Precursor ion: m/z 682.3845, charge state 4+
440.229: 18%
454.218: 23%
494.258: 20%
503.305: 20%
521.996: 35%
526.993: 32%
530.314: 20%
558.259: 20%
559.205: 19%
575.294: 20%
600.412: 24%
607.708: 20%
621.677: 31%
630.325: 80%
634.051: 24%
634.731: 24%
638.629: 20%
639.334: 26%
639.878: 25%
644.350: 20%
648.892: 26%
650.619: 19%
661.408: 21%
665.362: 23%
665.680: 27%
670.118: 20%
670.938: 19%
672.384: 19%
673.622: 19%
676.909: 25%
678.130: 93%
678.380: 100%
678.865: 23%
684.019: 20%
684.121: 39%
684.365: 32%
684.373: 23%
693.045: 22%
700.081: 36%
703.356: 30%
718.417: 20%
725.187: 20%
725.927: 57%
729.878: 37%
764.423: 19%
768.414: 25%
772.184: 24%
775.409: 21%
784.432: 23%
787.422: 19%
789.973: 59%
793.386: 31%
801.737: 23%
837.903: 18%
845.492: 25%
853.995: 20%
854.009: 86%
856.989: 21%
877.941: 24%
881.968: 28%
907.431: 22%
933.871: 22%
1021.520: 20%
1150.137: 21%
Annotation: b8++ at 454.218; y14+++ at 526.993; b6 at 630.325; y12++ at 661.408; parent-NH3++++ at 678.130; parent-NH3++++ M+1 at 678.380; b12++ at 703.356; y13++ at 725.927; y14++ at 789.973; b7 at 793.386; y15-NH3++ at 845.492; y15++ at 854.009; b8 at 907.431; y20++ at 1150.137
Candidate peptides:
1) GRTLSDYNIQKESTLHLVLRLRGG 90%
PTMs: none | Elemental formula: C118H200N38O36 | Monoisotopic mass: 2725.4987 Da | Precursor error: +3.7 ppm | Bonds covered: 8 of 23 | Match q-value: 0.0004 | Precursor neutral mass: 2725.509 Da | Stretches of unproven order: G1-L4, S5-D6, S13-G24

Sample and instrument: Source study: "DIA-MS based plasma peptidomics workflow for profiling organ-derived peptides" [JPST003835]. The sample was sourced from Mus musculus. Experimental condition: material: liver; extract: endogenous peptide extract. Digestion enzyme: none used. MS used: timsTOF HT.